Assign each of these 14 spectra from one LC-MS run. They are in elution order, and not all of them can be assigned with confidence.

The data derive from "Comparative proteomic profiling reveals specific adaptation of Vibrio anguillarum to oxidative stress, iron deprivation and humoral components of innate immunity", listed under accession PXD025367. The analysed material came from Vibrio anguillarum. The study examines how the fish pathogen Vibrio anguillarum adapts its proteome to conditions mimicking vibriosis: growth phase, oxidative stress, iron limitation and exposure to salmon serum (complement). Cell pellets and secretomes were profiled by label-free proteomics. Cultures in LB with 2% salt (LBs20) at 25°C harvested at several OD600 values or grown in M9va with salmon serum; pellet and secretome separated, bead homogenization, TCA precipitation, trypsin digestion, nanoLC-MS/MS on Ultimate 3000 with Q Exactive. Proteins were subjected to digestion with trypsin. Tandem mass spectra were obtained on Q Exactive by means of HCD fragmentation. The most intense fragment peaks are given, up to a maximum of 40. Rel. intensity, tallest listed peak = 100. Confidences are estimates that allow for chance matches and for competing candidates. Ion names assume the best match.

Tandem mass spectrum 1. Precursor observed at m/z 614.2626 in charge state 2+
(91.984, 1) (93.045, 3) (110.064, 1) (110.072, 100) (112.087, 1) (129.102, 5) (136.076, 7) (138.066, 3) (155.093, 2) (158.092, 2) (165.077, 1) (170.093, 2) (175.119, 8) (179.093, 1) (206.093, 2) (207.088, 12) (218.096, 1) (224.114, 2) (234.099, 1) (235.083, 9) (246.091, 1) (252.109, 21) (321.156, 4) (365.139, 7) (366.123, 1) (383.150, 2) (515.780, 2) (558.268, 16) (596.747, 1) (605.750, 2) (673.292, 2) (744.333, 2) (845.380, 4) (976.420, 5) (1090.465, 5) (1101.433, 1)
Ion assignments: {"175.12": "y1 +R", "558.27": "y4 +GYY", "673.29": "y5 +D", "744.33": "y6 +A", "845.38": "y7 +T", "976.42": "y8 +M", "1090.47": "y9 +N", "252.11": "b2 +HN", "383.15": "b3 +M", "158.09": "y1-NH3", "321.16": "y2-NH3", "234.10": "b2-H2O", "235.08": "b2-NH3", "365.14": "b3-H2O", "366.12": "b3-NH3", "224.11": "a2", "605.75": "p-NH3(2+)", "218.10": "NM-CO internal", "246.09": "NM internal", "110.07": "imm H", "112.09": "imm R-NH3", "136.08": "imm Y"}
Shortlist:
1. HNMTADGYYR: strong
PTMs: none | Protein: Large ribosomal subunit protein bL32 (rpmF, A0A191W535) | Taxon: Vibrio anguillarum | Stretches of unproven order: G7-Y9

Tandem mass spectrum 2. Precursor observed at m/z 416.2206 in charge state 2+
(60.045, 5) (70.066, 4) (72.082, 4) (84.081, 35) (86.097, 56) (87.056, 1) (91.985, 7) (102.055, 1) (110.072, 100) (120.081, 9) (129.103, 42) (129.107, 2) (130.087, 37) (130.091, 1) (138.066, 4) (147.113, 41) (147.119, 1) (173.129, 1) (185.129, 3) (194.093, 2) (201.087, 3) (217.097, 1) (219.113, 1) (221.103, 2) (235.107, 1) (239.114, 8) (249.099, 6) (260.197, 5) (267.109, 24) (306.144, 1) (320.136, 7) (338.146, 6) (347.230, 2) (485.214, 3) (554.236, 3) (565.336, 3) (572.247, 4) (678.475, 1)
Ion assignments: {"147.11": "y1 +K", "260.20": "y2 +L", "347.23": "y3 +S", "565.34": "y5 +AF", "267.11": "b2 +HE", "338.15": "b3 +A", "485.21": "b4 +F", "572.25": "b5 +S", "129.10": "y1-H2O", "130.09": "y1-NH3", "249.10": "b2-H2O", "320.14": "b3-H2O", "554.24": "b5-H2O", "239.11": "a2", "201.09": "EA internal", "217.10": "FS-H2O internal", "219.11": "AF internal", "235.11": "FS internal", "306.14": "AFS internal", "60.05": "imm S", "84.08": "imm K-NH3", "86.10": "imm L/I", "102.06": "imm E", "110.07": "imm H", "120.08": "imm F"}
Shortlist:
1. HEAFSLK: strong
PTMs: none | Stretches of unproven order: H1-E2

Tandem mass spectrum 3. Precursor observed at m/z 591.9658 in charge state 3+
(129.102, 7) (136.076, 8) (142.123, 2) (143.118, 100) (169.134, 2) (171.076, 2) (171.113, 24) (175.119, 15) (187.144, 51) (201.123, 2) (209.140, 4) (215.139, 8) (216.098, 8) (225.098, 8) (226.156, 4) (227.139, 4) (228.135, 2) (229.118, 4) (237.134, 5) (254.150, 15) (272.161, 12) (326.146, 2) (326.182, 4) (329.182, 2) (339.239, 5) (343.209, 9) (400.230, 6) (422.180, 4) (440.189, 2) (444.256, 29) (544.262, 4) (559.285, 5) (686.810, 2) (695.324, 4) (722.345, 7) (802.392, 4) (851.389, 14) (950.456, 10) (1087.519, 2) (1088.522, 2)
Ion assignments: {"175.12": "y1 +R", "343.21": "y3 +PA", "444.26": "y4 +T", "559.29": "y5 +D", "722.35": "y6 +Y", "851.39": "y7 +E", "950.46": "y8 +V", "1087.52": "y9 +H", "544.26": "y9(2+)", "695.32": "y12(2+) +NTS", "802.39": "y14(2+) +TI", "171.11": "b2 +GI", "272.16": "b3 +T", "326.18": "y3-NH3", "686.81": "y12-NH3(2+)", "254.15": "b3-H2O", "143.12": "a2", "187.14": "IT-CO internal", "201.12": "VE-CO internal", "209.14": "HV-CO internal", "215.14": "IT internal", "216.10": "NT internal", "225.10": "SH internal", "228.14": "IN internal", "229.12": "VE internal", "237.13": "HV internal", "326.15": "TSH internal", "329.18": "TIN internal", "440.19": "NTSH internal", "136.08": "imm Y"}
Shortlist:
1. GITINTSHVEYDTPAR: very strong
PTMs: none | Protein: Elongation factor Tu (tuf, A0A191W0Y9) | Taxon: Vibrio anguillarum | Stretches of unproven order: G1-I2, N5-S7, P14-A15

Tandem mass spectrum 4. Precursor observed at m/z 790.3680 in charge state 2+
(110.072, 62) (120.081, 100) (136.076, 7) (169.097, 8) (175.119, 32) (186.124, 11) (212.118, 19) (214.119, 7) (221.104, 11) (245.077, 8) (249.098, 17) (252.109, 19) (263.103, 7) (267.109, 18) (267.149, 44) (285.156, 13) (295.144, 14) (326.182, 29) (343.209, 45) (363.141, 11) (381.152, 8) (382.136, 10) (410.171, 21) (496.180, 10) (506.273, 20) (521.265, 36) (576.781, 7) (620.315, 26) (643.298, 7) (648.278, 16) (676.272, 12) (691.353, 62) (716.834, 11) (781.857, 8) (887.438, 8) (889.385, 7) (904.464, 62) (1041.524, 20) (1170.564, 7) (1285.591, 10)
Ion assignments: {"175.12": "y1 +R", "343.21": "y3 +PA", "506.27": "y4 +Y", "620.32": "y5 +N", "691.35": "y6 +A", "904.46": "y8 +NV", "1041.52": "y9 +H", "521.27": "y9(2+)", "1170.56": "y10 +E", "1285.59": "y11 +D", "643.30": "y11(2+)", "716.83": "y12(2+) +F", "295.14": "b2 +FF", "410.17": "b3 +D", "676.27": "b5 +EH", "889.39": "b7 +NV", "326.18": "y3-NH3", "887.44": "y8-NH3", "576.78": "y10-H2O(2+)", "267.15": "a2", "648.28": "a5", "781.86": "p-NH3(2+)", "169.10": "PA internal", "186.12": "NV-CO internal", "214.12": "NV internal", "245.08": "DE internal", "249.10": "EH-H2O internal", "252.11": "HN internal", "263.10": "FD internal", "267.11": "EH internal", "285.16": "NVA internal", "363.14": "EHN-H2O internal", "381.15": "EHN internal", "382.14": "DEH internal", "496.18": "DEHN internal", "110.07": "imm H", "120.08": "imm F", "136.08": "imm Y"}
Shortlist:
1. FFDEHNVANYPAR: very strong
PTMs: none | Protein: RidA family protein (DYL72_05185, A0A191W6E1) | Taxon: Vibrio anguillarum | Stretches of unproven order: N6-V7, P11-A12

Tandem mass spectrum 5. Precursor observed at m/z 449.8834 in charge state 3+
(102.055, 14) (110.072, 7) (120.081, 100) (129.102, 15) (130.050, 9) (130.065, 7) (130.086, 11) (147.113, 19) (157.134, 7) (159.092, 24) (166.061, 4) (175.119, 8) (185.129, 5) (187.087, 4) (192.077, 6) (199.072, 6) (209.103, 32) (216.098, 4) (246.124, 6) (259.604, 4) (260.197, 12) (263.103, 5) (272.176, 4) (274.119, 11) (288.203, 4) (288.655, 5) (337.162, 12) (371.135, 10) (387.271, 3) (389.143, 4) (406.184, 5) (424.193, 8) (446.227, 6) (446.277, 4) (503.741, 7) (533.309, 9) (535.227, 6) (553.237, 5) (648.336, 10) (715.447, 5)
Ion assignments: {"147.11": "y1 +K", "260.20": "y2 +I", "446.28": "y3 +W", "533.31": "y4 +S", "648.34": "y5 +D", "209.10": "b2 +AH", "337.16": "b3 +Q", "424.19": "b4 +S", "553.24": "b5 +E", "129.10": "y1-H2O", "130.09": "y1-NH3", "406.18": "b4-H2O", "535.23": "b5-H2O", "216.10": "QS internal", "246.12": "SW-CO internal", "263.10": "FD internal", "274.12": "SW internal", "371.14": "DSW-H2O internal", "389.14": "DSW internal", "102.06": "imm E", "110.07": "imm H", "120.08": "imm F", "159.09": "imm W"}
Shortlist:
1. AHQSEFDSWIK: very strong
PTMs: none | Protein: Glycine betaine/L-proline ABC transporter substrate-binding protein ProX (proX, A0ABD4QUP2) | Taxon: Vibrio anguillarum | Stretches of unproven order: A1-H2

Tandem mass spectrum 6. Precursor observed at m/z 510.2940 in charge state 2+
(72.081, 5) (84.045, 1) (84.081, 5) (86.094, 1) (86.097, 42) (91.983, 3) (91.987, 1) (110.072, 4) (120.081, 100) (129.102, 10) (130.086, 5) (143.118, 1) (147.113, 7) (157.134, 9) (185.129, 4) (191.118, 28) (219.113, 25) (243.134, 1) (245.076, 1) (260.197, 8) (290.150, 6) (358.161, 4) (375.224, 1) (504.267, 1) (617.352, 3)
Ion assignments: {"147.11": "y1 +K", "260.20": "y2 +I", "375.22": "y3 +D", "504.27": "y4 +E", "617.35": "y5 +I", "219.11": "b2 +FA", "290.15": "b3 +A", "129.10": "y1-H2O", "130.09": "y1-NH3", "191.12": "a2", "157.13": "AI-CO internal", "185.13": "AI internal", "243.13": "IE internal", "245.08": "ED internal", "358.16": "IED internal", "84.05": "imm E-H2O", "84.08": "imm K-NH3", "86.10": "imm L/I", "120.08": "imm F"}
Shortlist:
1. FAAIIEDIK: very strong
PTMs: none | Protein: Protein translocase subunit SecA (secA, A0ABR9Z3L9) | Taxon: Vibrio anguillarum | Stretches of unproven order: F1-A2

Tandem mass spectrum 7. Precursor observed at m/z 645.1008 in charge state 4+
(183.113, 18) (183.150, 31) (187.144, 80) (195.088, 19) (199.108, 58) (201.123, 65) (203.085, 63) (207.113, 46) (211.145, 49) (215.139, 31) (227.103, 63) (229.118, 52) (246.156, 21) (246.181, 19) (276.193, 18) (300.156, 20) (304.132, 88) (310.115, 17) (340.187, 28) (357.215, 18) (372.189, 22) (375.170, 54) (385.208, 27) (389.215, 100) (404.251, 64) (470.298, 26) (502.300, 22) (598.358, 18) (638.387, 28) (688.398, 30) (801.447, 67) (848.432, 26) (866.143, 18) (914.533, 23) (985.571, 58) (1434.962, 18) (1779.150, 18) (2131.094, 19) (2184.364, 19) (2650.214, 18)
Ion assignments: {"246.18": "y2 +VK", "404.25": "y4 +GT", "688.40": "y7 +GNI", "848.43": "y8 +C[+57.0215]", "357.22": "b3 +LKD", "470.30": "b4 +L", "638.39": "b6 +PA", "340.19": "b3-NH3"}
Shortlist:
1. LKDLPAITLDGHQVEVC[+57.0215]GNIGTVK: strong
PTMs: carbamidomethylation on C17 | Protein: Phosphoenolpyruvate-protein phosphotransferase (ptsI, A0ABD4QV93) | Taxon: Vibrio anguillarum | Stretches of unproven order: L1-D3, P5-A6, I7-V16, G18-I20, G21-T22, V23-K24
Probably mixed in: TAMAIDAIINQK, 2+, precursor 644.85. Ions: b3 304.13, b4 375.17, y3 389.22, y4 502.30, y7 801.45, y8 914.53, y9 985.57

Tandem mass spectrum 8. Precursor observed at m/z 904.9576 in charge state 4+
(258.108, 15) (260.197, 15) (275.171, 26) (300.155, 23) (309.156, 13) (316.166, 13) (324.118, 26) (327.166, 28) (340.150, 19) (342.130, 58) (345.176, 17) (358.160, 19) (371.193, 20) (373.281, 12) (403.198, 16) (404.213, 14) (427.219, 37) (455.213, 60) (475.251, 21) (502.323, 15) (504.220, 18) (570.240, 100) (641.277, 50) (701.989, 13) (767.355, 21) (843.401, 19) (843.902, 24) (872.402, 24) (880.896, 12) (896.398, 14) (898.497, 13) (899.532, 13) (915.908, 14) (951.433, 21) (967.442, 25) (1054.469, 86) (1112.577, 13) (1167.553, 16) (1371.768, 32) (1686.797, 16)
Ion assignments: {"260.20": "y2 +IK", "373.28": "y3 +L", "502.32": "y4 +E", "899.53": "y7 +HFI", "1371.77": "y11", "345.18": "b3 +TDK", "701.99": "b20(3+)", "327.17": "b3-H2O"}
Shortlist:
1. TDKPAFSFQGHPEASPGPHDAAPLFDHFIELIK: weak

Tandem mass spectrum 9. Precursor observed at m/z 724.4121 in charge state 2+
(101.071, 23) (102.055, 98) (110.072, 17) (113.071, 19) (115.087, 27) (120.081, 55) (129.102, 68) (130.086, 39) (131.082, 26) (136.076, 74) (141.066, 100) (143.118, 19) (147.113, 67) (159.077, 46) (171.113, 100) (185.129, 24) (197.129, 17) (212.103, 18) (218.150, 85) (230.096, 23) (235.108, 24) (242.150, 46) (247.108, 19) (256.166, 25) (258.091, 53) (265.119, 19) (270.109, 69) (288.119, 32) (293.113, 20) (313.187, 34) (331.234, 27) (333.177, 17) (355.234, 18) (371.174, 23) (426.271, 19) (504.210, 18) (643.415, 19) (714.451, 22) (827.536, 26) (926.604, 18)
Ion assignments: {"147.11": "y1 +K", "218.15": "y2 +A", "331.23": "y3 +L", "643.42": "y6 +ALQ", "714.45": "y7 +A", "827.54": "y8 +L", "926.60": "y9 +V", "159.08": "b2 +GT", "288.12": "b3 +E", "129.10": "y1-H2O", "130.09": "y1-NH3", "141.07": "b2-H2O", "270.11": "b3-H2O", "504.21": "b5-H2O", "131.08": "a2", "143.12": "AV-CO internal", "171.11": "AV internal", "185.13": "LA internal", "235.11": "YA internal", "242.15": "LQ internal", "256.17": "LAA internal", "265.12": "EY-CO internal", "293.11": "EY internal", "313.19": "ALQ internal", "355.23": "LQL internal", "426.27": "ALQL internal", "101.07": "imm Q", "102.06": "imm E", "136.08": "imm Y"}
Shortlist:
1. GTEYAVLAALQLAK: very strong
PTMs: none | Protein: Ancillary SecYEG translocon subunit (DYL72_11325, A0A191W206) | Taxon: Vibrio anguillarum | Stretches of unproven order: G1-T2, Y4-A5, A9-Q11

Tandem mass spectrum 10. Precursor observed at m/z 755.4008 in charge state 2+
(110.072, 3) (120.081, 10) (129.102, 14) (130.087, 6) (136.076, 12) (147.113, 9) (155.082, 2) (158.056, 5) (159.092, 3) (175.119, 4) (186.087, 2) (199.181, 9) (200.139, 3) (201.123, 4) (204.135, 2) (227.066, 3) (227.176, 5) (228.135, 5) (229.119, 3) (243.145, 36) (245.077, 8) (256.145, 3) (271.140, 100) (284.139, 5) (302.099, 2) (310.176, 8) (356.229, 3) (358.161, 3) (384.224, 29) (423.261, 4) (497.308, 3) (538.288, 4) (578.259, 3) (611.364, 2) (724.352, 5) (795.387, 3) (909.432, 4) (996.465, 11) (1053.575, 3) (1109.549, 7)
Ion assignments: {"175.12": "y1 +R", "611.36": "y5", "1053.58": "y9", "245.08": "b2 +ED", "358.16": "b3 +L", "356.23": "y3-NH3", "227.07": "b2-H2O", "110.07": "imm H"}
Shortlist:
1. EDLVDDVLTHVVR: strong
PTMs: none | Stretches of unproven order: E1-D2, D5-L8, T9-V12

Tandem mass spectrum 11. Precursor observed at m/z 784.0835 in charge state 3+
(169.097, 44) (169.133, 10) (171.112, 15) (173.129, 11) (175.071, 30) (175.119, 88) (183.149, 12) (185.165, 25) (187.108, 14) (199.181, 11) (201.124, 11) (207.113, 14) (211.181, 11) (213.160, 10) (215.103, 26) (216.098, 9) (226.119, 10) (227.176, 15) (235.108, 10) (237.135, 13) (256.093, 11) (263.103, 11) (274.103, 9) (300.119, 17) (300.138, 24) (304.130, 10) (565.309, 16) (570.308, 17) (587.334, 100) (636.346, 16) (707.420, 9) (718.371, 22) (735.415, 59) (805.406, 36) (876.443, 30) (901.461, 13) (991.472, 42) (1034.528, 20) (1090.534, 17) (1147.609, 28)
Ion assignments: {"175.12": "y1 +R", "587.33": "y5", "718.37": "y6 +M", "805.41": "y7 +S", "876.44": "y8 +A", "991.47": "y9 +D", "1090.53": "y10 +V", "171.11": "b2 +GI", "636.35": "b6", "735.42": "b7 +V", "1034.53": "b10 +PSD", "1147.61": "b11 +I", "570.31": "y5-NH3", "565.31": "b11-H2O(2+)", "707.42": "a7", "169.10": "PA internal", "185.17": "IV-CO internal", "187.11": "VD-CO internal", "199.18": "II-CO internal", "213.16": "IV internal", "215.10": "VD internal", "216.10": "TN internal", "227.18": "II internal", "237.14": "HV internal", "256.09": "DAS-H2O internal", "274.10": "DAS internal", "300.12": "PSD internal", "300.14": "MPA internal"}
Shortlist:
1. GITNLHVPSDIIVDASMPAMLR: very strong
PTMs: none | Stretches of unproven order: G1-I2, T3-H6, P8-D10, P18-L21

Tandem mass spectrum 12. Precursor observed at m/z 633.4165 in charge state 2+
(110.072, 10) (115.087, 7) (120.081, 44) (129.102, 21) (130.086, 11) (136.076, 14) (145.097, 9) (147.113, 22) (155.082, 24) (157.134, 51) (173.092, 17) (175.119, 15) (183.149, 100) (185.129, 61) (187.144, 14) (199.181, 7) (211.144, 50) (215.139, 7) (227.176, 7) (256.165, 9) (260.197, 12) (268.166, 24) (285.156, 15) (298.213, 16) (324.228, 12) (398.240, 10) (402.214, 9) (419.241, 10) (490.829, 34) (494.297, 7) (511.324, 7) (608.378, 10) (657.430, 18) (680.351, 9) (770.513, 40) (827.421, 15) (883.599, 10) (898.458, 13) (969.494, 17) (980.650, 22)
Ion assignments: {"147.11": "y1 +K", "260.20": "y2 +L", "657.43": "y6", "770.51": "y7 +L", "883.60": "y8 +I", "980.65": "y9 +P", "490.83": "y9(2+)", "173.09": "b2 +AT", "129.10": "y1-H2O", "130.09": "y1-NH3", "155.08": "b2-H2O", "268.17": "b3-H2O", "145.10": "a2", "285.16": "LGN internal", "324.23": "LPI internal", "398.24": "ILGN internal", "608.38": "PILGNL internal"}
Shortlist:
1. ATLPILGNLLLK: very strong
PTMs: none | Stretches of unproven order: A1-T2, G7-L10
Probably mixed in: ALLAAFNFPFR, 2+, precursor 633.86. Ions: y1 175.12, b2 185.13, b3 298.21, y3 419.24, y5 680.35, y6 827.42, y7 898.46, y8 969.49

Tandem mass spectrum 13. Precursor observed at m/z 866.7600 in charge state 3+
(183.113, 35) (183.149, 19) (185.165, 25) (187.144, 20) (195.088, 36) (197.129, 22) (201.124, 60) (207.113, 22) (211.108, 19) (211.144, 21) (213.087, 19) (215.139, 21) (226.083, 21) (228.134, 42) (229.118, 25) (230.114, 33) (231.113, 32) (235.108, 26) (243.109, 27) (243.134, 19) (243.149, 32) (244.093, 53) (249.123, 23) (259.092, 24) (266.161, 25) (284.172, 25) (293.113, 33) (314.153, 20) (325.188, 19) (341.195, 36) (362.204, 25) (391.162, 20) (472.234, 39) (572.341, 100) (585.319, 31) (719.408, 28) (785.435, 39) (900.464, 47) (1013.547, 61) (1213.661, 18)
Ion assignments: {"284.17": "y2 +HK", "341.20": "y3 +G", "472.23": "y4 +M", "585.32": "y5 +I", "785.44": "y7 +TV", "900.46": "y8 +D", "1013.55": "y9 +I", "1213.66": "y11 +TV", "228.13": "b2 +LN", "266.16": "y2-H2O", "211.11": "b2-NH3", "391.16": "DQF internal"}
Shortlist:
1. LNQDQFAYEEFTVIDTVIMGHK: strong
PTMs: none | Stretches of unproven order: L1-N2, Q3-F11, T12-V13, T16-V17, H21-K22

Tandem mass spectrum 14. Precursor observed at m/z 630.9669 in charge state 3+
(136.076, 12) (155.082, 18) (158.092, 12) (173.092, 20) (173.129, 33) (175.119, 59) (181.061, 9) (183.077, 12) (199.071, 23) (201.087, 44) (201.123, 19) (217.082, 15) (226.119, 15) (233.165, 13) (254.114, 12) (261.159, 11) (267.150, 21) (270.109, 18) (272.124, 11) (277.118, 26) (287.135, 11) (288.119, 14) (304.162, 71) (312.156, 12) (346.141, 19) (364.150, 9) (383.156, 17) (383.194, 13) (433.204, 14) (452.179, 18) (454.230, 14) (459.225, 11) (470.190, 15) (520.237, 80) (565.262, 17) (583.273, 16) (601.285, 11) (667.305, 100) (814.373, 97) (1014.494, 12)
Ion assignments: {"175.12": "y1 +R", "304.16": "y2 +E", "433.20": "y3 +E", "520.24": "y4 +S", "667.31": "y5 +F", "814.37": "y6 +F", "1014.49": "y8 +SL", "201.09": "b2 +EA", "272.12": "b3 +A", "601.29": "b6 +ESL", "158.09": "y1-NH3", "287.14": "y2-NH3", "183.08": "b2-H2O", "254.11": "b3-H2O", "383.16": "b4-H2O", "470.19": "b5-H2O", "583.27": "b6-H2O", "173.09": "a2", "173.13": "SL-CO internal", "199.07": "ES-H2O internal", "201.12": "SL internal", "217.08": "ES internal", "233.17": "LF-CO internal", "261.16": "LF internal", "270.11": "AES-H2O internal", "277.12": "FE internal", "288.12": "AES internal", "346.14": "FES-H2O internal", "364.15": "FES internal"}
Shortlist:
1. EAAESLFESLFFSEER: very strong
PTMs: none | Protein: DNA-directed RNA polymerase subunit beta (rpoB, A0A1Q1L9C9) | Taxon: Vibrio anguillarum | Stretches of unproven order: E1-A2, E4-L6, F7-E8, S9-L10